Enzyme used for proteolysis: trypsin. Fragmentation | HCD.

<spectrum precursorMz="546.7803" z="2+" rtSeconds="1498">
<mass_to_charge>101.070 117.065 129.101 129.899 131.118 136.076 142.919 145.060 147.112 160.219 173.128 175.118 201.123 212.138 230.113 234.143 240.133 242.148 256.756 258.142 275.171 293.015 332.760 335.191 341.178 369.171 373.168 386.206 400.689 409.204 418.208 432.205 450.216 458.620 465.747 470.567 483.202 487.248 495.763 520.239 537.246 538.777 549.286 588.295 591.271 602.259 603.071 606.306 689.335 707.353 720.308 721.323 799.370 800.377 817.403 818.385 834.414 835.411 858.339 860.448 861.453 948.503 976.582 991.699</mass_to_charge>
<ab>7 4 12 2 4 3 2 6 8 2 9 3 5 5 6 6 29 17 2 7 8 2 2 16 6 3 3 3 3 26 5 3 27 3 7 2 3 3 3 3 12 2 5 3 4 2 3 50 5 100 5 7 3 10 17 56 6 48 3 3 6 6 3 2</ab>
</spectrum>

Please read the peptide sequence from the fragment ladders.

For the precursor at m/z 546.7803 in charge state 2+, the neutral mass is 1091.546 Da.

The y ladder begins at 19.018 (water plus a proton) and is read from the C-terminus:
y1 147.112: +128.094 = K
y2 234.143: +87.031 = S
y3 335.191: +101.048 = T
y4 450.216: +115.025 = D
y5 549.286: +99.070 = V
y6 606.306: +57.020 = G
y7 707.353: +101.047 = T
y8 835.411: +128.058 = Q
y9 948.503: +113.092 = L/I
Taking the last y ion from MH+ leaves 144.05 = maybe G + S; order not shown

b ions in order from the N-terminus, measured from a proton (1.007):
b2 145.060: +144.053 = maybe G + S; order not shown
b3 258.142: +113.082 = L/I
b4 386.206: +128.064 = Q
b5 487.248: +101.042 = T

Putting the steps together: [144.053]LQTGVDTSK. This is not a full sequence. Any L could be I.

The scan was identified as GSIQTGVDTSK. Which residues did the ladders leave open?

144.053 = GS (calculated 144.053)
The peptide's calculated mass is 1091.546 Da.

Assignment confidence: high
Annotated peaks: immonium Q = 101.070, a2 = 117.065, y1-H2O = 129.101, b2 = 145.060, y1 = 147.112, int. SI-CO = 173.128, int. SI = 201.123, int. QT = 230.113, y2 = 234.143, b3-H2O = 240.133, int. IQ = 242.148, b3 = 258.142, y3 = 335.191, b4-NH3 = 369.171, int. TGVD = 373.168, b4 = 386.206, y8-H2O++ = 409.204, y8++ = 418.208, y4-H2O = 432.205, y4 = 450.216, y9-H2O++ = 465.747, b5 = 487.248, y5 = 549.286, y6-H2O = 588.295, y6 = 606.306, y7-H2O = 689.335, y7 = 707.353, y8-H2O = 817.403, y8-NH3 = 818.385, y8 = 835.411, y9 = 948.503